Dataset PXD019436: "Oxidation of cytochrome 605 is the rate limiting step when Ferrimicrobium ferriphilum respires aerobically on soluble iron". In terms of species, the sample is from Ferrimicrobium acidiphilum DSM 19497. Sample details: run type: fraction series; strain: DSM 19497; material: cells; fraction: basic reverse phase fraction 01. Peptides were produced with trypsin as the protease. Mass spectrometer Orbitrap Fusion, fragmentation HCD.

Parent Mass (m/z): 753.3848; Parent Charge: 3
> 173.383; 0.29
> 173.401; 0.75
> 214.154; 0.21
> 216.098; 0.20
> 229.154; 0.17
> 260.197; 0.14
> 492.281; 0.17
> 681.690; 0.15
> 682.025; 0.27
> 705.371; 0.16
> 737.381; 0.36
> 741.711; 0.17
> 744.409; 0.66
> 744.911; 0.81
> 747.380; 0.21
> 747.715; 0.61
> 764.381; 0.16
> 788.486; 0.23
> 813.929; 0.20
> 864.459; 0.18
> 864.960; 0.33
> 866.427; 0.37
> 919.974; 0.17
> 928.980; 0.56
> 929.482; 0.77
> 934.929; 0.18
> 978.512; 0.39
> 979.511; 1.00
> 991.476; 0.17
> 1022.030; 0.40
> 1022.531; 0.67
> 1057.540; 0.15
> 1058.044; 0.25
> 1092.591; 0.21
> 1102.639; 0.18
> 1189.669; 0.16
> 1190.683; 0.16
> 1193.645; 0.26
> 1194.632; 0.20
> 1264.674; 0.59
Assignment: SGASVETHYHSTGGVQLSSIIK [0.90]
PTMs: none
Calculated monoisotopic mass: 2257.1339 Da
Matched intensity: 51%
Bond coverage: 10 of 21
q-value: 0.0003
Stretches of unproven order: S1-G2, H8-H10, T12-V15, Q16-I20, I21-K22
Fragment assignments:
216.098: b(3)
260.197: y(2)
681.690: y(19)^3
682.025: y(19)^3+i
705.371: y(20)^3
747.380: precursor-18^3
747.715: precursor-17^3
788.486: y(7)
813.929: y(15)^2
864.459: y(16)^2
864.960: y(16)^2+i
919.974: y(17)-18^2
928.980: y(17)^2
929.482: y(17)^2+i
934.929: b(19)-17^2
978.512: y(18)^2
991.476: b(20)-17^2
1022.030: y(19)^2
1022.531: y(19)^2+i
1057.540: y(20)^2
1058.044: y(20)^2+i
1102.639: y(11)
1189.669: y(12)